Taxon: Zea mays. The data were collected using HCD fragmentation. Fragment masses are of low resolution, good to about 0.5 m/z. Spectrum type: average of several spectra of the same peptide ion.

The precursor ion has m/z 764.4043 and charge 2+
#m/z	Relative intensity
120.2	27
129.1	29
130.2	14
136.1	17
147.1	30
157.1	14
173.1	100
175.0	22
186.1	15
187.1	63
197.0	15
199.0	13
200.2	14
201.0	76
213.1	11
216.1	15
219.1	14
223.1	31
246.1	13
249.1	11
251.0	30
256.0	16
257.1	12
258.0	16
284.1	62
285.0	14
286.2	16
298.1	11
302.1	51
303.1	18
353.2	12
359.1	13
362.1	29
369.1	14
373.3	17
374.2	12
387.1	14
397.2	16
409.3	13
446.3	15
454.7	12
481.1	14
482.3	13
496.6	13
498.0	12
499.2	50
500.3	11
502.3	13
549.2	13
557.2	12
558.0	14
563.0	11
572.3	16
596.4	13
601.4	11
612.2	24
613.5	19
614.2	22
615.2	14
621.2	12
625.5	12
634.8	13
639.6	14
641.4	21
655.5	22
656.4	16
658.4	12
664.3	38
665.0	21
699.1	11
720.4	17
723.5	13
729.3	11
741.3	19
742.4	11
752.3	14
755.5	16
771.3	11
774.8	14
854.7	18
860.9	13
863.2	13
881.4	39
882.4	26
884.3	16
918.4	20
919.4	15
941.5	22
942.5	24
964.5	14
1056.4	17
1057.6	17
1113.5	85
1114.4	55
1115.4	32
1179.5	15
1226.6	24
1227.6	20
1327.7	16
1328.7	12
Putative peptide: SITLGDSLEIHSQK 99%
PTMs: none | Molecular formula: C65H110N18O24 | Calculated mass: 1526.7940 Da | Intensity explained: 40% | Bonds covered: 10 of 13
Assignments:
129.1  y1-H2O
147.1  y1
173.1  a2
201.0  b2
284.1  b3-H2O
302.1  b3
362.1  y3
397.2  b4-H2O
499.2  y4
500.3  y4 isotope
557.2  y10++
612.2  y5
664.3  y12++
741.3  y6
742.4  y6 isotope
755.5  precursor-H2O++
941.5  y8
1056.4  y9
1113.5  y10
1114.4  y10 isotope
1226.6  y11
1227.6  y11 isotope
1327.7  y12
1328.7  y12 isotope